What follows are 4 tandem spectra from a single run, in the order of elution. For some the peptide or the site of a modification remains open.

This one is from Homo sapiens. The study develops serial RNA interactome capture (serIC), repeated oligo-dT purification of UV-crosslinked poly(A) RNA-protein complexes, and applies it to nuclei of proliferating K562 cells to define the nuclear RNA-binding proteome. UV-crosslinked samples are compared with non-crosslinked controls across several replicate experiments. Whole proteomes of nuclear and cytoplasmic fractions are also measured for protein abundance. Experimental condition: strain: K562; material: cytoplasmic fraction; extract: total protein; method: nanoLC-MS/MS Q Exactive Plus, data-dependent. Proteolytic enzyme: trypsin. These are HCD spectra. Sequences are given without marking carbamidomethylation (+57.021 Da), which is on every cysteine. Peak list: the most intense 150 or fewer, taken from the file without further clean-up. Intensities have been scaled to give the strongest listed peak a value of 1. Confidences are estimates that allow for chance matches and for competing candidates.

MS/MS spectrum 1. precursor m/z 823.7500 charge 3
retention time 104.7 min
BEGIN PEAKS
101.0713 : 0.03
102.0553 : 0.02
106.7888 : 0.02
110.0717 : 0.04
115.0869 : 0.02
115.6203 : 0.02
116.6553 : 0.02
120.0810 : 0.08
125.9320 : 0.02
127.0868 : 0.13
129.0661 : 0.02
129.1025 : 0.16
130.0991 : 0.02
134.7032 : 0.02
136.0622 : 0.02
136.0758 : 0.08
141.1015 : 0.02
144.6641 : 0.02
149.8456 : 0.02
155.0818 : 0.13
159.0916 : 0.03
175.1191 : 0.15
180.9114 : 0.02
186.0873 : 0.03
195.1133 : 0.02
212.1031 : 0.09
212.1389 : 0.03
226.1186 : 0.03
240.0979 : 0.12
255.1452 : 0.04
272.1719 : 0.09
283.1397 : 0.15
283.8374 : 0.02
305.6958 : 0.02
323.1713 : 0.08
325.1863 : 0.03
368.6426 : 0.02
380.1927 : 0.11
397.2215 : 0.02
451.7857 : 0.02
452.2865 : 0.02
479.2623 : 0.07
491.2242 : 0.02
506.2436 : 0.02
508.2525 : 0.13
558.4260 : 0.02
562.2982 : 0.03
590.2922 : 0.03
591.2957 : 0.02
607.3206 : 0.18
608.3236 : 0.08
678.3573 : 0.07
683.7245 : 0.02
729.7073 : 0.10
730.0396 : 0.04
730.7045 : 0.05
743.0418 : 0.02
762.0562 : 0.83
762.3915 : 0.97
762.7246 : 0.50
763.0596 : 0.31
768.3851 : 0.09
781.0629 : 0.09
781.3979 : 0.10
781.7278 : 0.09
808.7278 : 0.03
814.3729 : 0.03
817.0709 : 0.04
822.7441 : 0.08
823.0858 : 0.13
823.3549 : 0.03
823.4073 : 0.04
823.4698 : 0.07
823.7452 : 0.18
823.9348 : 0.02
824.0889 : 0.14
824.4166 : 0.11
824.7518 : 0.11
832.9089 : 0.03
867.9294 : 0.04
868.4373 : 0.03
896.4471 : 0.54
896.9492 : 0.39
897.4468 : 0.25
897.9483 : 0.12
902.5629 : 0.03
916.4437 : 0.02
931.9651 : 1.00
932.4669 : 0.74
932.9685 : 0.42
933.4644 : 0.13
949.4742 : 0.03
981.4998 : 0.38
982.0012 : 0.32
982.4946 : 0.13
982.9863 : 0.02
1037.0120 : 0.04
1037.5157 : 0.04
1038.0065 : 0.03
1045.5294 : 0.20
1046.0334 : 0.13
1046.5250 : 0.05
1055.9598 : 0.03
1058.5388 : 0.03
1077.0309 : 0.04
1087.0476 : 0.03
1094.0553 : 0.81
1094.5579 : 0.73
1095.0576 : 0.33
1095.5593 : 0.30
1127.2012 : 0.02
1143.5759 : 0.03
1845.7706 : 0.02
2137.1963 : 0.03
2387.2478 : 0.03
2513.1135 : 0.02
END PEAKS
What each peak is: y1 +R (175.1191), y7 (902.5629), y7²⁺ (451.7857), y13²⁺ (768.3851), y15²⁺ +AQ (867.9294), y16²⁺ +G (896.4471), y17²⁺ +A (931.9651), y18²⁺ +V (981.4998), y19²⁺ +Q (1045.5294), y20²⁺ +P (1094.0553), y21³⁺ +P (762.0562), y22³⁺ +G (781.0629), b2 +AG (129.0661), b3 +G (186.0873), b4 +P (283.1397), b5 +P (380.1927), b6 +Q (508.2525), b7 +V (607.3206), b8 +A (678.3573), y19-NH3²⁺ (1037.0120), b6-NH3 (491.2242), b7-NH3 (590.2922), b13-H2O (1058.5388), a2 (101.0713), a4 (255.1452), parent³⁺ (823.7452), int GP-CO (127.0868), int GP (155.0818), int PP (195.1133), int GGP (212.1031), int PQ (226.1186), int PPQ (323.1713), int PQV (325.1863), E immonium (102.0553), y7²⁺ isotope (452.2865), b7-NH3 isotope (591.2957), b7 isotope (608.3236), y21³⁺ isotope (762.3915), y21³⁺ 2nd isotope (762.7246), y21³⁺ 3rd isotope (763.0596), y22³⁺ isotope (781.3979), y22³⁺ 2nd isotope (781.7278), y15²⁺ isotope (868.4373), y16²⁺ isotope (896.9492), y16²⁺ 2nd isotope (897.4468), y16²⁺ 3rd isotope (897.9483), y17²⁺ isotope (932.4669), y17²⁺ 2nd isotope (932.9685), y17²⁺ 3rd isotope (933.4644), y18²⁺ isotope (982.0012), y18²⁺ 2nd isotope (982.4946), y19-NH3²⁺ isotope (1037.5157), y19²⁺ isotope (1046.0334), y20²⁺ isotope (1094.5579), y20²⁺ 2nd isotope (1095.0576), y20²⁺ 3rd isotope (1095.5593)
Peptide call: AGGPPQVAGAQAACSEDRMTLLLR - fairly high
Taxon: Homo sapiens
Residues the ladder does not order: A1-G2, A10-Q11, A12-D17, R18-L23

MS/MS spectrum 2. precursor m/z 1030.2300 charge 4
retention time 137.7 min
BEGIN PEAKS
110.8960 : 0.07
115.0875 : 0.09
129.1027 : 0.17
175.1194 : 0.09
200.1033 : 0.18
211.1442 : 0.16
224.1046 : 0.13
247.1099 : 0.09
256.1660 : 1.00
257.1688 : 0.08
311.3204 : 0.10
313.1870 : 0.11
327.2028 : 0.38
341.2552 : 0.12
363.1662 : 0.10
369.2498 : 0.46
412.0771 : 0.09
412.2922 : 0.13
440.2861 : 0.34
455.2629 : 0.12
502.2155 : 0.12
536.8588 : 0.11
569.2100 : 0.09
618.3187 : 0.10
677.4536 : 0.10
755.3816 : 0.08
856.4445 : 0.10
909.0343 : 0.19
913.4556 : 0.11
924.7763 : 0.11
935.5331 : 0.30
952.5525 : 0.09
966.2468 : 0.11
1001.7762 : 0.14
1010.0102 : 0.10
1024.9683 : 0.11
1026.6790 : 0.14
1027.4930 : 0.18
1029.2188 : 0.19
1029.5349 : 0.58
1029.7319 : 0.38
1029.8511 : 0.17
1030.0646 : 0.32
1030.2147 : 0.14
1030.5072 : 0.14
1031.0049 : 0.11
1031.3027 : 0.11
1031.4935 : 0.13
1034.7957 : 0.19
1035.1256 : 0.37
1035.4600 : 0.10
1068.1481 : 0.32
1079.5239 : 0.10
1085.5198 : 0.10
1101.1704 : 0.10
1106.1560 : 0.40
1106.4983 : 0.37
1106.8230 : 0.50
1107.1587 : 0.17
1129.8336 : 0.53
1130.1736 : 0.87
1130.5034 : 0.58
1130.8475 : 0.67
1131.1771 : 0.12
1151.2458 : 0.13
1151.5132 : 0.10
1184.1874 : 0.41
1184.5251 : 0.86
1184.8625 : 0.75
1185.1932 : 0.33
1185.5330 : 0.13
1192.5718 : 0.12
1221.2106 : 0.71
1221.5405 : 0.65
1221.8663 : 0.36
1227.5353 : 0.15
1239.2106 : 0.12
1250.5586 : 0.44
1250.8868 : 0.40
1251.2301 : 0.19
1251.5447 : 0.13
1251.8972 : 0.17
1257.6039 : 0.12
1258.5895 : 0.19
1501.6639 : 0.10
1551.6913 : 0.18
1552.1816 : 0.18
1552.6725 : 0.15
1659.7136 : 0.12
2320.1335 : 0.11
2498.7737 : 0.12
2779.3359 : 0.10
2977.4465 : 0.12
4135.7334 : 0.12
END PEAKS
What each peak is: y1 +R (175.1194), y8 (935.5331), y17²⁺ (913.4556), y22²⁺ (1192.5718), y28²⁺ (1551.6913), y28³⁺ (1034.7957), y30³⁺ +DV (1106.1560), y31³⁺ +A (1129.8336), y32³⁺ +Y (1184.1874), y34³⁺ +AQ (1250.5586), b3 +AAL (256.1660), b4 +L (369.2498), b5 +A (440.2861), a2 (115.0875), a4 (341.2552), a5 (412.2922), int AQ (200.1033), int LAQ (313.1870), int AQY (363.1662), b3 isotope (257.1688), y28³⁺ isotope (1035.1256), y28³⁺ 2nd isotope (1035.4600), y30³⁺ isotope (1106.4983), y30³⁺ 2nd isotope (1106.8230), y30³⁺ 3rd isotope (1107.1587), y31³⁺ isotope (1130.1736), y31³⁺ 2nd isotope (1130.5034), y31³⁺ 3rd isotope (1130.8475), y32³⁺ isotope (1184.5251), y32³⁺ 2nd isotope (1184.8625), y32³⁺ 3rd isotope (1185.1932), y34³⁺ isotope (1250.8868), y34³⁺ 2nd isotope (1251.2301), y28²⁺ isotope (1552.1816), y28²⁺ 2nd isotope (1552.6725)
Peptide call: AALLAQYADVTDEEDEADEKDDSGATTMNIGSDKLLFR - fairly high
Taxon: Homo sapiens
Residues the ladder does not order: A1-L3, D9-V10, T11-E16, A17-D21, D22-I30, G31-F37

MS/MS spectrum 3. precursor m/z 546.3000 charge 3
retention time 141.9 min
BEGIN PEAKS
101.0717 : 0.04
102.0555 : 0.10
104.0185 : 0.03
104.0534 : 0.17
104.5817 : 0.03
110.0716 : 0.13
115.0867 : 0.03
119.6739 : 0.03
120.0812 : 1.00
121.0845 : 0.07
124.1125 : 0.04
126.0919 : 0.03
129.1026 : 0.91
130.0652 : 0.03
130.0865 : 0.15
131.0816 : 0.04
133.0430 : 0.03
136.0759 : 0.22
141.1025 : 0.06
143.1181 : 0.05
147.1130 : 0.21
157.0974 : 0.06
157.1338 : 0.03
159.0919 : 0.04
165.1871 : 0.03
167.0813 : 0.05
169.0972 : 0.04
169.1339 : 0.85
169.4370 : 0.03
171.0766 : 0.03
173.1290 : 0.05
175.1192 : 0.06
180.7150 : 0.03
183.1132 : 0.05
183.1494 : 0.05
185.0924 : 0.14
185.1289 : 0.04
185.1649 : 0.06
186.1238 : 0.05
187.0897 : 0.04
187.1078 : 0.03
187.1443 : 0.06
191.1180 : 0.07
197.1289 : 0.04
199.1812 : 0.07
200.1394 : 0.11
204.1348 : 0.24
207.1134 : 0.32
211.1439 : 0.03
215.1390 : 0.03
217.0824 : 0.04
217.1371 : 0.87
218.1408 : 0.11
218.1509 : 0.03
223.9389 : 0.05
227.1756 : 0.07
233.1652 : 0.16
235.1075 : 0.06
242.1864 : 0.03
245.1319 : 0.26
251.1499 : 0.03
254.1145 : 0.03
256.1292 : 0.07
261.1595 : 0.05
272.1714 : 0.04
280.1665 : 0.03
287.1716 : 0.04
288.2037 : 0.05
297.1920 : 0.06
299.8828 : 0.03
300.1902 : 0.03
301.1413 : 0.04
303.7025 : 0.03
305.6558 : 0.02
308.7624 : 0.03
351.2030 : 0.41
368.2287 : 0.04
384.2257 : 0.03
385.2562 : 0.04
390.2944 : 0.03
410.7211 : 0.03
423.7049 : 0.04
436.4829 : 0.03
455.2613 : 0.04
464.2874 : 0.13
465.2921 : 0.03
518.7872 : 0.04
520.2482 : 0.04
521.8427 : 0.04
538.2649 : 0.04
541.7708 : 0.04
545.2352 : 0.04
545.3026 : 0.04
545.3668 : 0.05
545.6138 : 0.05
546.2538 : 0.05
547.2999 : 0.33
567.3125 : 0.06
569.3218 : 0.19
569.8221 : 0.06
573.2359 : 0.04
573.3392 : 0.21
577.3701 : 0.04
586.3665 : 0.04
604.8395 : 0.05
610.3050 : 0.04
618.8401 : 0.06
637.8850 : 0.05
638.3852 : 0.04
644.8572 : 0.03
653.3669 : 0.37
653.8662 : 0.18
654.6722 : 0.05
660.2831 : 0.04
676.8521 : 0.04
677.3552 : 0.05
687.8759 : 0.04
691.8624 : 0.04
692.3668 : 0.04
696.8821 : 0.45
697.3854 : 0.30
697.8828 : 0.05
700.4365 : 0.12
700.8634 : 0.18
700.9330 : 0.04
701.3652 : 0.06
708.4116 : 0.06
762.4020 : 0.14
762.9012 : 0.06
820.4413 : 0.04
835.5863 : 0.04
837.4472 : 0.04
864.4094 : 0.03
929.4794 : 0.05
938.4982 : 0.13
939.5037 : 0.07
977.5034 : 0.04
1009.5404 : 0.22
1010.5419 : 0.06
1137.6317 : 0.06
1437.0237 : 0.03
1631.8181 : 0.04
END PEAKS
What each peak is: y1 +K (147.1130), y2 +G (204.1348), y3 +F (351.2030), y4 +I (464.2874), y5 +L (577.3701), y6 +M (708.4116), y7 +E (837.4472), y8 +T (938.4982), y9 +A (1009.5404), y10 +K (1137.6317), y10²⁺ (569.3218), y11²⁺ +A (604.8395), y12²⁺ +P (653.3669), y13²⁺ +S (696.8821), y14²⁺ +M (762.4020), b2 +IM (245.1319), b9 (929.4794), y1-H2O (129.1026), y1-NH3 (130.0865), y2-H2O (186.1238), y2-NH3 (187.1078), y7-NH3²⁺ (410.7211), y12-NH3²⁺ (644.8572), y13-H2O²⁺ (687.8759), a2 (217.1371), int PA-CO (141.1025), int SP-CO (157.0974), int SP-H2O (167.0813), int PA (169.0972), int SP (185.0924), int LI-CO (199.1812), int AK (200.1394), int LI (227.1756), int IF-CO (233.1652), int SPA (256.1292), int IF (261.1595), int PAK (297.1920), int PAKA (368.2287), int SPAK (384.2257), E immonium (102.0555), M immonium (104.0534), F immonium (120.0812), F immonium isotope (121.0845), a2 isotope (218.1408), y4 isotope (465.2921), y10²⁺ isotope (569.8221), y12²⁺ isotope (653.8662), y13²⁺ isotope (697.3854), y13²⁺ 2nd isotope (697.8828), y14²⁺ isotope (762.9012), y8 isotope (939.5037), y9 isotope (1010.5419)
Peptide call: IMSPAKATEMLIFGK - high
Taxon: Homo sapiens
Residues the ladder does not order: none

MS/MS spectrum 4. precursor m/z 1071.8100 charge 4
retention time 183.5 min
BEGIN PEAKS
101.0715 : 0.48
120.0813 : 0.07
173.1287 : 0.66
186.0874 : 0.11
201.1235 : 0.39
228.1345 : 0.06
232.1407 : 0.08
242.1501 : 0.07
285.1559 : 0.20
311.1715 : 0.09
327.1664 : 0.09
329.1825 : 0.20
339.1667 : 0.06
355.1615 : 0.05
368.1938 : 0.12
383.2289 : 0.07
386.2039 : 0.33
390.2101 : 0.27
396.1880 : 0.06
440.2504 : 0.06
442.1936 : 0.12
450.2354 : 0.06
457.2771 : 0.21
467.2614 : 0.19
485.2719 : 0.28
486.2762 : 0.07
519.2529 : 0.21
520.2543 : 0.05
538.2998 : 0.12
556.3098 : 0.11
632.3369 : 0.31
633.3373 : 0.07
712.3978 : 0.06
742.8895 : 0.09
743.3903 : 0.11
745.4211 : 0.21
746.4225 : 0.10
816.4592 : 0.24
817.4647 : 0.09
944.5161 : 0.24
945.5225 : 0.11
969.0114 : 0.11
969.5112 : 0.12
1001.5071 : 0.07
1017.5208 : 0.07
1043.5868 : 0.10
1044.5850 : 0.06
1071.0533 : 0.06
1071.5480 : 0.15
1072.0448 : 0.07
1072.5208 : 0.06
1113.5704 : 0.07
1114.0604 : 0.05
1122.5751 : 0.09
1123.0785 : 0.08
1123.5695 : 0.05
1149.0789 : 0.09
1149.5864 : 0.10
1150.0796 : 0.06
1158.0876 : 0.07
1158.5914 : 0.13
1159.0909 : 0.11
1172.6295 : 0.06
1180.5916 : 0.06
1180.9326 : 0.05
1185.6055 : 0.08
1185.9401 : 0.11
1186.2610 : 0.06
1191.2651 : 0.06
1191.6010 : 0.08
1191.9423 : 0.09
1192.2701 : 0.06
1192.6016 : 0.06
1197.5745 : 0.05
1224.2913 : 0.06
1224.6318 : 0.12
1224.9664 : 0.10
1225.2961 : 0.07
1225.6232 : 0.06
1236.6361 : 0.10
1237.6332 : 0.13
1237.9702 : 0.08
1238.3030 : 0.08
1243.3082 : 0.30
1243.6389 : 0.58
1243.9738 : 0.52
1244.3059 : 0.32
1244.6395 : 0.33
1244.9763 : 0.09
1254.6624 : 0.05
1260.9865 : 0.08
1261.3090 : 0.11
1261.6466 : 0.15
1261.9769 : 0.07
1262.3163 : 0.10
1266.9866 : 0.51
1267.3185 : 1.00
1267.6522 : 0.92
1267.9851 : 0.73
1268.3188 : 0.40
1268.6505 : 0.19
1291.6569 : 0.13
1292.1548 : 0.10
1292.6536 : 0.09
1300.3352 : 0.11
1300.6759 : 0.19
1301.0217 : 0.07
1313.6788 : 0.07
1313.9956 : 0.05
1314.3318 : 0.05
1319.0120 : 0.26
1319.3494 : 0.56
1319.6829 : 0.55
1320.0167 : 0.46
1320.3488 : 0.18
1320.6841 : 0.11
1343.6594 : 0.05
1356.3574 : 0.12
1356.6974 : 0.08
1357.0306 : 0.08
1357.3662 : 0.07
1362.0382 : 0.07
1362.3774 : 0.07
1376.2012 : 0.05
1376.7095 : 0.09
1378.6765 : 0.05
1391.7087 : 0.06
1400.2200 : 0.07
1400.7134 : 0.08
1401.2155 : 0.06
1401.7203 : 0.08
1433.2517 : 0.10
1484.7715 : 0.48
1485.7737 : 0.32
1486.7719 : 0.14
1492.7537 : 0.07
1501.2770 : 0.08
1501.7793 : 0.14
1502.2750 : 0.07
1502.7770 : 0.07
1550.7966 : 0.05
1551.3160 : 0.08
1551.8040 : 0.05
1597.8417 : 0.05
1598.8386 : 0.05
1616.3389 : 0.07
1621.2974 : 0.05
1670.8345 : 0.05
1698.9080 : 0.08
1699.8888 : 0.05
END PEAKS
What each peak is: y2 +GR (232.1407), y4 +GT (390.2101), y5 +E (519.2529), y6 +L (632.3369), y7 +L (745.4211), y8 +A (816.4592), y9 +Q (944.5161), y10 +V (1043.5868), y11 +E (1172.6295), y14 +PSQ (1484.7715), y14²⁺ (742.8895), y15 +L (1597.8417), y16 +T (1698.9080), y18²⁺ +HT (969.0114), y25²⁺ (1376.2012), y27²⁺ +HL (1501.2770), y28²⁺ +V (1550.7966), y32³⁺ (1191.2651), y33³⁺ +V (1224.2913), y34³⁺ +G (1243.3082), y35³⁺ +A (1266.9866), y37³⁺ +GV (1319.0120), b2 +SL (201.1235), b3 +Q (329.1825), b4 +G (386.2039), b5 +V (485.2719), b6 +A (556.3098), b8 +GV (712.3978), b26²⁺ (1400.2200), y27-NH3²⁺ (1492.7537), b3-H2O (311.1715), b4-H2O (368.1938), b5-H2O (467.2614), b6-H2O (538.2998), a2 (173.1287), a5 (457.2771), int QG (186.0874), int VQ (228.1345), int LQ (242.1501), int QGV (285.1559), int PSQE (442.1936), Q immonium (101.0715), b5 isotope (486.2762), y5 isotope (520.2543), y6 isotope (633.3373), y14²⁺ isotope (743.3903), y7 isotope (746.4225), y8 isotope (817.4647), y9 isotope (945.5225), y18²⁺ isotope (969.5112), y10 isotope (1044.5850), y32³⁺ isotope (1191.6010), y32³⁺ 2nd isotope (1191.9423), y32³⁺ 3rd isotope (1192.2701), y33³⁺ isotope (1224.6318), y33³⁺ 2nd isotope (1224.9664), y33³⁺ 3rd isotope (1225.2961), y34³⁺ isotope (1243.6389), y34³⁺ 2nd isotope (1243.9738), y34³⁺ 3rd isotope (1244.3059), y35³⁺ isotope (1267.3185), y35³⁺ 2nd isotope (1267.6522), y35³⁺ 3rd isotope (1267.9851), y37³⁺ isotope (1319.3494), y37³⁺ 2nd isotope (1319.6829), y37³⁺ 3rd isotope (1320.0167), y25²⁺ isotope (1376.7095), b26²⁺ isotope (1400.7134), b26²⁺ 2nd isotope (1401.2155), b26²⁺ 3rd isotope (1401.7203), y14 isotope (1485.7737), y14 2nd isotope (1486.7719), y27²⁺ isotope (1501.7793), y27²⁺ 2nd isotope (1502.2750), y27²⁺ 3rd isotope (1502.7770), y15 isotope (1598.8386)
Peptide call: SLQGVAGVQDVEVHLEDQMVLVHTTLPSQEVQALLEGTGR with an M+1 precursor - medium or SLQGVAGVQDVEVHLEDQ[Deamidated]MVLVHTTLPSQEVQALLEGTGR - very low
The extra dalton could be deamidation or an isotope peak.
Taxon: Homo sapiens